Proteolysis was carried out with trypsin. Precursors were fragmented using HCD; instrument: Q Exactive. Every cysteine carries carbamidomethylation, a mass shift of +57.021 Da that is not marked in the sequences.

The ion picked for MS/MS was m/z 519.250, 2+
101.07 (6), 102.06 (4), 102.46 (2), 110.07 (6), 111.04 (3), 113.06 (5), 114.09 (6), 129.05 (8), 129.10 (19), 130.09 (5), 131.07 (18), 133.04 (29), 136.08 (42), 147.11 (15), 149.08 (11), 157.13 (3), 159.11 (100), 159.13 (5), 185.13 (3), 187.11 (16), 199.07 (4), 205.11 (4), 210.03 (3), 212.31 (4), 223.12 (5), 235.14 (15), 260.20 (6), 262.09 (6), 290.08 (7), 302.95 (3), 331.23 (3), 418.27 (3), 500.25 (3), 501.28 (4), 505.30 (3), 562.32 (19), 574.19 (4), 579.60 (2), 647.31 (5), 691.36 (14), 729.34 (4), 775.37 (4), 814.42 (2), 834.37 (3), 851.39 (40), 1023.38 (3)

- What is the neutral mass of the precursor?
  It comes to 1036.485 Da, via (m/z − 1.00728) × 2.

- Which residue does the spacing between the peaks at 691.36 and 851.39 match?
  Gap of 160.03 observed, consistent with residue mass 160.03 for cysteine (C) with carbamidomethylation.

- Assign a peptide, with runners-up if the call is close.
  SVCEGSSALK, probability 0.99

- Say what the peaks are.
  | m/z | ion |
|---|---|
| 102.06 | Imm-E |
| 129.10 | y1-H2O |
| 130.09 | y1-NH3 |
| 133.04 | Imm-C(cam) |
| 147.11 | y1 |
| 157.13 | internal AL-CO |
| 159.11 | a2 |
| 185.13 | internal AL |
| 187.11 | b2 |
| 260.20 | y2 |
| 262.09 | internal CE-CO |
| 290.08 | internal CE |
| 331.23 | y3 |
| 418.27 | y4 |
| 505.30 | y5 |
| 562.32 | y6 |
| 691.36 | y7 |
| 834.37 | y8-NH3 |
| 851.39 | y8 |